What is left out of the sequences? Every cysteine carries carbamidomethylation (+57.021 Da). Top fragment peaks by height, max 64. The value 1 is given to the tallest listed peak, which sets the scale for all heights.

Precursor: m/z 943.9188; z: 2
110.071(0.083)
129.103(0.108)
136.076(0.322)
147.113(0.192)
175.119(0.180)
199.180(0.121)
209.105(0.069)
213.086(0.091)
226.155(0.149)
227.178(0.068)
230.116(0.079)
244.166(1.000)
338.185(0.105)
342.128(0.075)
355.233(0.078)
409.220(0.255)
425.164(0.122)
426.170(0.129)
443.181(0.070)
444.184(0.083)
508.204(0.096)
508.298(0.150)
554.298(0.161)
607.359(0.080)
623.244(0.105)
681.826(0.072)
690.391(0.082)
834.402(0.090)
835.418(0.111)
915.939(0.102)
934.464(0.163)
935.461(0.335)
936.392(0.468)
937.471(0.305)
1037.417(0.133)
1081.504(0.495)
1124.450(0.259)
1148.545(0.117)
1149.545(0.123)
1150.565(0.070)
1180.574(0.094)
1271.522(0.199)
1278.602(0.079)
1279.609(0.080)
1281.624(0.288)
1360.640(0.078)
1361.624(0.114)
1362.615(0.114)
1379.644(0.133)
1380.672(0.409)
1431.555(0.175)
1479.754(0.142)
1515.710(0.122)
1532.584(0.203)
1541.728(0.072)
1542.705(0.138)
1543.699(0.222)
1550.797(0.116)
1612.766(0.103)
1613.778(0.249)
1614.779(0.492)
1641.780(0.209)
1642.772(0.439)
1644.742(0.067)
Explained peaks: 175.119 y1, 623.244 y5, 1037.417 y9, 1124.450 y10, 1271.522 y11, 1431.555 y12, 1532.584 y13, 227.178 b2, 355.233 b3, 1149.545 b10, 199.180 a2
Proposed peptide: LLQTCFSTPTDDSMDR
Certainty: almost certain
Modifications: only the fixed ones
Chemical formula: C77H123N21O30S2
Protein's organism: Bos taurus
Order not fixed by the main ion series: T8-T10, D12-D15

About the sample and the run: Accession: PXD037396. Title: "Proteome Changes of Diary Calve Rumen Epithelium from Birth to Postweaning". Species sampled: Bos taurus. Recorded for this sample: strain: Holstein; material: rumen epithelium. Protein cleavage by trypsin. Measured on Q Exactive HF (HCD).